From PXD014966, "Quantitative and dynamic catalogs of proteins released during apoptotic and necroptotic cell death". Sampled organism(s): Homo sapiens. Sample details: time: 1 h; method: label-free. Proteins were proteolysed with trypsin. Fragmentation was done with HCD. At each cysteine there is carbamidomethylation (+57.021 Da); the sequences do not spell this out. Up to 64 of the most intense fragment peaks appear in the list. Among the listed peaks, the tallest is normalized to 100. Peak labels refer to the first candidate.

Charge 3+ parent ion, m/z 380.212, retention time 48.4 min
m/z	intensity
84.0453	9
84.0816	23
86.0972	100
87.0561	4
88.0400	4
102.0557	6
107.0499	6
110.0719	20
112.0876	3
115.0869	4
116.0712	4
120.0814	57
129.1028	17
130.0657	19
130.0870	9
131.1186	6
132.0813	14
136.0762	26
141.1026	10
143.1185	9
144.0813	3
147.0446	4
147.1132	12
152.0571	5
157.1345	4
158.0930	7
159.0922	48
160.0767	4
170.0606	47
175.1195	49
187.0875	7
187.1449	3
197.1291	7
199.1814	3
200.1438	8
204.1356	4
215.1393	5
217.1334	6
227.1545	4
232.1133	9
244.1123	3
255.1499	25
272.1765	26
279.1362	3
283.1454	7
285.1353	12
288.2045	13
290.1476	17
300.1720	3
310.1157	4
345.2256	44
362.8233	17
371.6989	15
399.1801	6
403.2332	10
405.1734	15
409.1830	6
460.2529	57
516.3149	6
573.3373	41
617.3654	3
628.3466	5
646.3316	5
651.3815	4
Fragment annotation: 175.1195: y1 +R | 290.1476: y2 +D | 403.2332: y3 +I | 516.3149: y4 +I | 617.3654: y5 +T | 310.1157: b3 +HGD | 409.1830: b4 +V | 158.0930: y1-NH3 | 86.0972: imm(L/I) | 88.0400: imm(D) | 110.0719: imm(H) | 112.0876: imm(R-NH3)
Peptide call: HGDVITIIDR (firm, 99%)
Modified residues: none | Share of listed intensity explained: 25% | Cleavages seen: 7 of 9 | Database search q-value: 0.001 | Protein match: Proliferation marker protein Ki-67 (MKI67, P46013) | Residues: 84-93 | Species: Homo sapiens | Order not shown by the fragments: H1-D3